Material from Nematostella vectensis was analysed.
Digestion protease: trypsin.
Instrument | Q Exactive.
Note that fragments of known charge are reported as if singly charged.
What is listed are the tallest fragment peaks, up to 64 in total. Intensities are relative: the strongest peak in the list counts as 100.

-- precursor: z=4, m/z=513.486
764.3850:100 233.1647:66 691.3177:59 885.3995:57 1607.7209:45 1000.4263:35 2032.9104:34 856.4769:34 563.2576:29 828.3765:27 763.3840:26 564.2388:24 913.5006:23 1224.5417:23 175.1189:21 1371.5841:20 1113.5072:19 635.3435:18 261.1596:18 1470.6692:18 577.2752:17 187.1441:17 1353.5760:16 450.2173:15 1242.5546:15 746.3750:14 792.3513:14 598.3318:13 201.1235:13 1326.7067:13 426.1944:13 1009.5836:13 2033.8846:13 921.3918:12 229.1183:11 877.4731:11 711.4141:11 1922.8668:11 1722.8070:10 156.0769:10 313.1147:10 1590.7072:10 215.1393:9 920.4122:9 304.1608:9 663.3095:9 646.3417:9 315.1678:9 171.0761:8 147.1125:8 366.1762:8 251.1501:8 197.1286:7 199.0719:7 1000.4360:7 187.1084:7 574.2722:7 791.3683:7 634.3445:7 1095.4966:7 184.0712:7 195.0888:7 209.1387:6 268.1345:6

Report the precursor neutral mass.
2049.915 Da = 4 × (m/z − 1.00728).

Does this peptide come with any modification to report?
Yes. What should be reported: carbamidomethylation on C14.

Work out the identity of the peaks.
691.3177 is y5, 885.3995 is y7, 1607.7209 is y13, 1000.4263 is y8, 563.2576 is b5-18, 828.3765 is y6, 564.2388 is b5-17, 1224.5417 is y10-18, 175.1189 is y1, 1371.5841 is y11, 1113.5072 is y9, 1470.6692 is y12, 577.2752 is y4, 1353.5760 is y11-18, 1242.5546 is y10, 792.3513 is b7-17, 201.1235 is DL-28 internal, 426.1944 is b4-18, 921.3918 is b8-17, 229.1183 is DL internal, 1922.8668 is y16, 313.1147 is b3-18, 1590.7072 is y13-17, 920.4122 is b8-18, 304.1608 is y2, 663.3095 is b6-17, 366.1762 is DLH internal, 251.1501 is LH internal, 199.0719 is b2-17, 574.2722 is y14(3+), 791.3683 is b7-18, 1095.4966 is y9-18, 195.0888 is GH internal

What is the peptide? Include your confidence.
{"QSDLHVEELDGHNC[Carbamidomethyl]LER": "99%"}

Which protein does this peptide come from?
NADH dehydrogenase [ubiquinone] 1 alpha subcomplex subunit 11 (NEMVEDRAFT_v1g247045, A7SS25), residues 4 to 20.

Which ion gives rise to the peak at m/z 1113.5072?
The peak at m/z 1113.5072 is y9: the last 9 residues (LDGHNCLER), charge 1+.

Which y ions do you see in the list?
y1, y2, y4, y5, y6, y7, y8, y9, y10, y11, y12, y13, y14 and y16.

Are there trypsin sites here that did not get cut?
None present.